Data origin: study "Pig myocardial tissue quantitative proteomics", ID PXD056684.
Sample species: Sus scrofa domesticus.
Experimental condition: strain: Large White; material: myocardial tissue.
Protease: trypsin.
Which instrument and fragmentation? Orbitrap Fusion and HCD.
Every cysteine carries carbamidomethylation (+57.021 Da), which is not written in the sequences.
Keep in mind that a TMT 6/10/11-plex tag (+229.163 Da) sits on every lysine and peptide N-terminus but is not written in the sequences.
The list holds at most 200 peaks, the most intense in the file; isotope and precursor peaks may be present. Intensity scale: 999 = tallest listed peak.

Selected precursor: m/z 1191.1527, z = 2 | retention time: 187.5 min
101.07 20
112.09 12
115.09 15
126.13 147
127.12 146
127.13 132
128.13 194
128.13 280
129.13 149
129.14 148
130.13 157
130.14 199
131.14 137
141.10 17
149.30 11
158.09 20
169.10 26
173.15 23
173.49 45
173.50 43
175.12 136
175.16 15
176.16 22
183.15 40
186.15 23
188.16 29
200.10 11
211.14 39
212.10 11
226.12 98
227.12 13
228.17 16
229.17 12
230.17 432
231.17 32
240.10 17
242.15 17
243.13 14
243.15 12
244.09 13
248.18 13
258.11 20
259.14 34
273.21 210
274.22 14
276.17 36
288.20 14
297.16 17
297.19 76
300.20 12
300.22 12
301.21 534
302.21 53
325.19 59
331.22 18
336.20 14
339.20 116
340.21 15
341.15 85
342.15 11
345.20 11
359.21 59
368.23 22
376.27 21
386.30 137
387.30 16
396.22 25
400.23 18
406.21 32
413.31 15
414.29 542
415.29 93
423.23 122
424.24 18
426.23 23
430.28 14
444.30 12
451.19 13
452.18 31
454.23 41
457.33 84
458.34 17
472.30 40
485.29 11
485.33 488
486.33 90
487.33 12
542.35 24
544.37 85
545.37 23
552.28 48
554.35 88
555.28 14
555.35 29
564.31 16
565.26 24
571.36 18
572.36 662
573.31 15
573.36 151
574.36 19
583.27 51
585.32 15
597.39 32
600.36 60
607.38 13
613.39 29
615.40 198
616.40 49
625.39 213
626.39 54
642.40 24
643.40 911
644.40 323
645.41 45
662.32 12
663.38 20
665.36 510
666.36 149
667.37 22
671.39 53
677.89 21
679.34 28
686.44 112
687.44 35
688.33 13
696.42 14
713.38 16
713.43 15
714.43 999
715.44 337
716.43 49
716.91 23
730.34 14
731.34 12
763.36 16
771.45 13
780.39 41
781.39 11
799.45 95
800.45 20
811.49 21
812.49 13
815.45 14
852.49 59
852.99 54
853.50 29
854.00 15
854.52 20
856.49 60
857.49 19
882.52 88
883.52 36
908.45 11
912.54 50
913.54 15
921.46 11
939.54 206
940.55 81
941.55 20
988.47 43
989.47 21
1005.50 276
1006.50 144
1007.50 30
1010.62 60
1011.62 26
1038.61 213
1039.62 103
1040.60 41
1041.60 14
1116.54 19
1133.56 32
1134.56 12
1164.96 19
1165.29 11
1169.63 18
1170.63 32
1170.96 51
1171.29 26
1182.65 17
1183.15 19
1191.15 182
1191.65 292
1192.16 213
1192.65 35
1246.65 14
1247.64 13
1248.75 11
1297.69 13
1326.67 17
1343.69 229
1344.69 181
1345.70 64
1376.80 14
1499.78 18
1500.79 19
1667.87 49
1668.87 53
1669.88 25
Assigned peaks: Imm-Q = 101.07, Imm-R-17 = 112.09, tag reporter = 126.13, tag reporter = 127.12, tag reporter = 127.13, tag reporter = 128.13, tag reporter = 128.13, tag reporter = 129.13, tag reporter = 129.14, tag reporter = 130.13, tag reporter = 130.14, tag reporter = 131.14, AP-28 internal = 141.10, y1-17 = 158.09, AP internal = 169.10, y1 = 175.12, PL-28 internal = 183.15, PL internal = 211.14, QP internal = 226.12, QP internal 13C = 227.12, intact tag = 230.17, intact tag 13C = 231.17, LQ internal = 242.15, LE internal = 243.13, QD internal = 244.09, y2-17 = 259.14, a1 = 273.21, a1 13C = 274.22, y2 = 276.17, APAG internal = 297.16, b1 = 301.21, b1 13C = 302.21, PAGV internal = 325.19, PLQ internal = 339.20, PLQ internal 13C = 340.21, PQD internal = 341.15, PQD internal 13C = 342.15, a2 = 386.30, a2 13C = 387.30, y3-17 = 406.21, b2 = 414.29, b2 13C = 415.29, y3 = 423.23, y3 13C = 424.24, PQDL internal = 454.23, a3 = 457.33, a3 13C = 458.34, b3 = 485.33, b3 13C = 486.33, b3 13C2 = 487.33, a4 = 544.37, a4 13C = 545.37, y4 = 552.28, b4-18 = 554.35, b4-18 13C = 555.35, PLQPQ internal = 564.31, b4 = 572.36, b4 13C = 573.36, b4 13C2 = 574.36, PQDLE internal = 583.27, a5 = 615.40, a5 13C = 616.40, b5-18 = 625.39, b5-18 13C = 626.39, b5 = 643.40, b5 13C = 644.40, b5 13C2 = 645.41, y5 = 665.36, y5 13C = 666.36, y5 13C2 = 667.37, PLQPQD internal = 679.34, a6 = 686.44, a6 13C = 687.44, b6-18 = 696.42, y12-17^2+ = 713.38, b6 = 714.43, b6 13C = 715.44, PQDLEF internal = 730.34, PQDLEF internal 13C = 731.34, y6-17 = 763.36, y6 = 780.39, y6 13C = 781.39, b7 = 811.49, b7 13C = 812.49, b8 = 882.52, b8 13C = 883.52, y7 = 908.45, b9 = 939.54, b9 13C = 940.55, b9 13C2 = 941.55, y8-17 = 988.47, y8-17 13C = 989.47, y8 = 1005.50, y8 13C = 1006.50, y8 13C2 = 1007.50, a10 = 1010.62, a10 13C = 1011.62, b10 = 1038.61, b10 13C = 1039.62, y9-17 = 1116.54, y9 = 1133.56, y9 13C = 1134.56, precursor-17^2+ = 1182.65, precursor-17^2+ 13C = 1183.15, precursor^2+ = 1191.15, precursor^2+ 13C = 1191.65, precursor^2+ 13C2 = 1192.16, precursor^2+ 13C3 = 1192.65, y10 = 1246.65, b12 = 1248.75, y11-17 = 1326.67, y11 = 1343.69, y11 13C = 1344.69, y11 13C2 = 1345.70, b13 = 1376.80, y13 = 1499.78, y13 13C = 1500.79, y15 = 1667.87, y15 13C = 1668.87, y15 13C2 = 1669.88
Candidate sequences: {"ALASAAPAGVPLQPQDLEFTR": "99%"}
Modifications: only the fixed ones
Formula: C104[13C]4H174N27[15N]O32
Calculated monoisotopic mass: 2380.2953 Da
Precursor error: -1.9 ppm
Neutral mass: 2380.291 Da
Order not shown by the fragments: none
Probable second peptide in the scan: ELQAQLQEQQVQVEM[Oxidation]DMSKPDLTAALR (3+), giving y2 = 288.20, y4 = 430.28, b2 = 472.30, b3 = 600.36, b4 = 671.39, b5 = 799.45, y8 = 856.49, b6 = 912.54, b8 = 1169.63, b9 = 1297.69